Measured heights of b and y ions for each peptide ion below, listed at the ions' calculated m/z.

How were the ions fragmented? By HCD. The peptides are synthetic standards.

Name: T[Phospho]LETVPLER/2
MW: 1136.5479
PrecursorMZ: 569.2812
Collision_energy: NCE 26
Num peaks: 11
175.119 5 y1
257.653 4 y4^2
295.105 6 b2
422.232 2 y7^2
424.148 7 b3
478.774 3 y8^2
514.298 100 y4
613.367 20 y5
714.414 83 y6
843.457 58 y7
956.541 27 y8

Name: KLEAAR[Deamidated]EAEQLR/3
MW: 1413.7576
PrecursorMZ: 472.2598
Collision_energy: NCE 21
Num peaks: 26
175.119 17 y1
208.634 4 y3^2
242.186 4 b2
257.155 2 b5^2
273.156 10 y4^2
288.203 24 y2
308.674 34 y5^2
335.698 17 b6^2
371.229 12 b3
373.196 11 y6^2
400.219 14 b7^2
416.262 58 y3
435.738 7 b8^2
442.266 15 b4
451.738 6 y7^2
500.259 4 b9^2
513.303 48 b5
522.775 1 y9^2
545.304 100 y4
564.288 2 b10^2
616.341 86 y5
670.388 11 b6
745.384 54 y6
799.431 15 b7
870.468 3 b8
999.511 1 b9

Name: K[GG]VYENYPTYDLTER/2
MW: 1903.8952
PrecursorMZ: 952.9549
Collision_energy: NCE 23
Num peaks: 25
175.119 4 y1
304.162 3 y2
342.214 34 b2
405.209 7 y3
505.277 18 b3
518.293 10 y4
633.320 11 y5
634.320 17 b4
748.362 16 b5
782.352 2 y12^2
796.384 4 y6
897.431 4 y7
911.426 56 b6
994.484 100 y8
1008.479 2 b7
1109.526 2 b8
1157.547 23 y9
1271.590 20 y10
1272.589 12 b9
1387.616 5 b10
1400.633 18 y11
1500.701 3 b11
1563.696 42 y12
1662.765 2 y13
1730.791 1 b13